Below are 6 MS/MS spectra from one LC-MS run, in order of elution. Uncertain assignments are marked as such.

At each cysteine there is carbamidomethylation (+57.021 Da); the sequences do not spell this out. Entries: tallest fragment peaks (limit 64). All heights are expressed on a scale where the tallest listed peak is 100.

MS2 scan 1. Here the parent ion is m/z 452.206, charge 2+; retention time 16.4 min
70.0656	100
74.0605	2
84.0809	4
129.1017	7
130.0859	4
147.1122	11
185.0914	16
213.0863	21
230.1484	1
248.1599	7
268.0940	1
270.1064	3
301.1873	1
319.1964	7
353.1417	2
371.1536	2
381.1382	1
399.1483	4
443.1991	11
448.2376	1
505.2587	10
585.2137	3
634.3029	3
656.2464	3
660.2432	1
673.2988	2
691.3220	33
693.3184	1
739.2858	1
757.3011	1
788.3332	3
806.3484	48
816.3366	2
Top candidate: PDGEGEATK (99%)
Explained peaks: 70.07 [imm(P)], 806.35 [y(8)], 691.32 [y(7)], 213.09 [b(2)], 185.09 [a(2)], 443.20 [precursor-18^2+], 147.11 [y(1)], 505.26 [y(5)], 248.16 [y(2)], 319.20 [y(3)], 129.10 [y(1)-18], 130.09 [y(1)-17], 84.08 [imm(K-17)], 399.15 [b(4)], 270.11 [b(3)], 788.33 [y(8)-18], 585.21 [b(6)], 634.30 [y(6)], 656.25 [b(7)], 74.06 [imm(T)], 371.15 [a(4)], 230.15 [y(2)-18], 381.14 [b(4)-18], 739.29 [b(8)-18], 757.30 [b(8)], 448.24 [y(4)], 301.19 [y(3)-18]

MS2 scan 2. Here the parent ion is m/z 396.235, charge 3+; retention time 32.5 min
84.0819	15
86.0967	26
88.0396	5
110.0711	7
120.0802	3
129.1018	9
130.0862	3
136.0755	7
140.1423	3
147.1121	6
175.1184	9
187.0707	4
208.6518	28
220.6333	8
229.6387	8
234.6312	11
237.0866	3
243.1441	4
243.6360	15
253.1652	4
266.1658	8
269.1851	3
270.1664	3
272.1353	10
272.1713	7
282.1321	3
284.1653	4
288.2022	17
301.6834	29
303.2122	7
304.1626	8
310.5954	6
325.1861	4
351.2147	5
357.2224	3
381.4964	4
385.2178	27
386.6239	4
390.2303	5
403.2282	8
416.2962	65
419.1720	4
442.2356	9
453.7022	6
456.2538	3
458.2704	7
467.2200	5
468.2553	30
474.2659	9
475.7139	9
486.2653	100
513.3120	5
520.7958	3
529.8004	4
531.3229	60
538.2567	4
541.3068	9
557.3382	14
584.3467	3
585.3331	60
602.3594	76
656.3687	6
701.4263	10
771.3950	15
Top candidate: unidentified

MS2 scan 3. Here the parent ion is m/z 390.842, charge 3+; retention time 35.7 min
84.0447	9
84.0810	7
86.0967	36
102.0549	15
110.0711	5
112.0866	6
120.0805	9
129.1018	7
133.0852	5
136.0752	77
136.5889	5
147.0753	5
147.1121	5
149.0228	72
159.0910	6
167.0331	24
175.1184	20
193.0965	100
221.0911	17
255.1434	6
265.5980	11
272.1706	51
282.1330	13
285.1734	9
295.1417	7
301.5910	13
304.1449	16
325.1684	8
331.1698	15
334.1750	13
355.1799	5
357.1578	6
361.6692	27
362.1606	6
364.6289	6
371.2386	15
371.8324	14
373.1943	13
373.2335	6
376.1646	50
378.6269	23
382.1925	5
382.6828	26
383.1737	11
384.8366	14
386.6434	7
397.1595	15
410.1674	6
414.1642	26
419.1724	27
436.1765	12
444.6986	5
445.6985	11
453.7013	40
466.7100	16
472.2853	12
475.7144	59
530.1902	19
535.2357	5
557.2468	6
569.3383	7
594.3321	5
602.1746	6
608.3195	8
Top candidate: GYLDDPTVPR and a calcium ion in place of two protons (+37.947 Da), position not fixed by the fragments (90%)
Explained peaks: 193.10 [a(2)], 136.08 [imm(Y)], 475.71 [y(8)^2+], 272.17 [y(2)], 86.10 [imm(L/I)], 419.17 [y(7)^2+], 175.12 [y(1)], 221.09 [b(2)], 466.71 [y(8)-18^2+], 371.24 [y(3)], 371.83 [y(9)^3+], 384.84 [precursor-18^3+], 334.18 [b(3)], 472.29 [y(4)], 285.17 [y(5)^2+], 569.34 [y(5)], 410.17 [y(7)-18^2+], 255.14 [y(2)-17], 112.09 [imm(R-17)], 557.25 [y(9)^2+], 602.17 [b(5)], 136.59 [y(2)^2+]

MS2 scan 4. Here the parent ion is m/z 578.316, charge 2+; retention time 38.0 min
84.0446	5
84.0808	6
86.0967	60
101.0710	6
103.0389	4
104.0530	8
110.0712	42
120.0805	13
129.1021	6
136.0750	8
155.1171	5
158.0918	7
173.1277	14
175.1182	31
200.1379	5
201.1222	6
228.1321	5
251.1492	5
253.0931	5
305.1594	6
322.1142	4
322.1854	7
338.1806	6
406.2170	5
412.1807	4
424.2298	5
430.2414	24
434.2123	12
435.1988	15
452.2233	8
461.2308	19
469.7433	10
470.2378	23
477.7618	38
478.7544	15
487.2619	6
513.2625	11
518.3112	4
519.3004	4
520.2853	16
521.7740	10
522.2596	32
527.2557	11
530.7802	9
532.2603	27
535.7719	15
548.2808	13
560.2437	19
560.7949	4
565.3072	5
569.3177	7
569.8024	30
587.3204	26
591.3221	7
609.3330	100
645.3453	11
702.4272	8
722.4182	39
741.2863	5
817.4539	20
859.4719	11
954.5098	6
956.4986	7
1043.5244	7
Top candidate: LS[Dehydrated]NHISSLFR (80%)
Explained peaks: 609.33 [y(5)], 86.10 [imm(L/I)], 110.07 [imm(H)], 722.42 [y(6)], 175.12 [y(1)], 569.80 [precursor-17^2+], 430.24 [y(7)^2+], 173.13 [int IS-28], 120.08 [imm(F)], 434.21 [b(4)], 859.47 [y(7)], 513.26 [y(9)-17^2+], 521.77 [y(9)^2+], 452.22 [int NHIS], 322.19 [y(2)], 158.09 [y(1)-17], 591.32 [y(5)-18], 956.50 [y(8)-17], 338.18 [int HIS], 487.26 [y(8)^2+], 305.16 [y(2)-17], 201.12 [int IS], 251.15 [int HI], 406.22 [a(4)], 155.12 [a(2)]

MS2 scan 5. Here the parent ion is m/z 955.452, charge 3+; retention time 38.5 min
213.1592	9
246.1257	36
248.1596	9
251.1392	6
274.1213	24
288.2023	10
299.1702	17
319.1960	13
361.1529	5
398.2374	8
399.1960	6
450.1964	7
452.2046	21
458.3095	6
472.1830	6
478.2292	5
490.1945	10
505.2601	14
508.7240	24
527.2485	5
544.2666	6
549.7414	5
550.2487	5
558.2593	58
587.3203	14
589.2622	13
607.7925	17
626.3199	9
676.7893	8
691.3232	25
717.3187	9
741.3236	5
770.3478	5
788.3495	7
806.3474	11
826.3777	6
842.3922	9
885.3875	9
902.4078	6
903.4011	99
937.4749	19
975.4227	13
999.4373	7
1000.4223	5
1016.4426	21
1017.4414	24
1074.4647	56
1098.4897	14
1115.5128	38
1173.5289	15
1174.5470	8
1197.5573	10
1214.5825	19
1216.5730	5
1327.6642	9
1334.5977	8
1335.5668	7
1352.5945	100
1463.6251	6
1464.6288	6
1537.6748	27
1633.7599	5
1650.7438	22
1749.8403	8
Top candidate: no peptide assigned

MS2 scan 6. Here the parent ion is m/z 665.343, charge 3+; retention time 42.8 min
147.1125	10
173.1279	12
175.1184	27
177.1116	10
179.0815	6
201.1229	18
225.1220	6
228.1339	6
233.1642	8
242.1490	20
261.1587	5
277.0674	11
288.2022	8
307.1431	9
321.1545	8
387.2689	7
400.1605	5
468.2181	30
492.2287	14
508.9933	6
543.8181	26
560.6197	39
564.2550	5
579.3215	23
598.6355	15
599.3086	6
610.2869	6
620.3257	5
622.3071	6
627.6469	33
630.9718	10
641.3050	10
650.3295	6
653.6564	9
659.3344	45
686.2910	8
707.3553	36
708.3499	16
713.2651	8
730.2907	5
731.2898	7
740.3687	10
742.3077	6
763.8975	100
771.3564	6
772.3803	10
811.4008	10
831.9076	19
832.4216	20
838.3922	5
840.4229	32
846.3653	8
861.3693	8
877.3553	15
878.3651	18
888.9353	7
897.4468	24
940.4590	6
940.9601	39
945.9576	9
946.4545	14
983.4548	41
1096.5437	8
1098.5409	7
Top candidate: LSNH[Oxidation]ISSLFREDQIYR (75%)
Explained peaks: 763.90 [y(12)^2+], 659.33 [precursor-18^3+], 560.62 [y(13)^3+], 940.96 [y(15)^2+], 707.36 [y(11)^2+], 627.65 [y(15)^3+], 840.42 [y(13)^2+], 468.22 [b(4)], 175.12 [y(1)], 897.45 [y(14)^2+], 579.32 [y(4)], 242.15 [int QI], 831.91 [y(13)-17^2+], 201.12 [b(2)], 708.35 [b(12)^2+], 598.64 [y(14)^3+], 173.13 [a(2)], 772.38 [b(13)^2+], 233.16 [int LF-28], 321.15 [y(2)-17], 888.94 [y(14)-17^2+], 650.33 [b(6)-18], 620.33 [y(9)^2+], 261.16 [int LF]

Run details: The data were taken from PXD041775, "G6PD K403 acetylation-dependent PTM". Organism(s): Homo sapiens. The study asks which posttranslational modifications of G6PD depend on acetylation of lysine 403. Site-specifically acetylated, Flag-tagged G6PD (acetyl-K403, or a control variant) was expressed in HEK293T cells by genetic code expansion, co-expressed with active Fyn kinase or catalytically inactive Fyn. It was then immunoprecipitated and analysed by LC-MS/MS for modification sites. Proteolysis: trypsin. Fragment spectra were generated by HCD and measured on Q Exactive.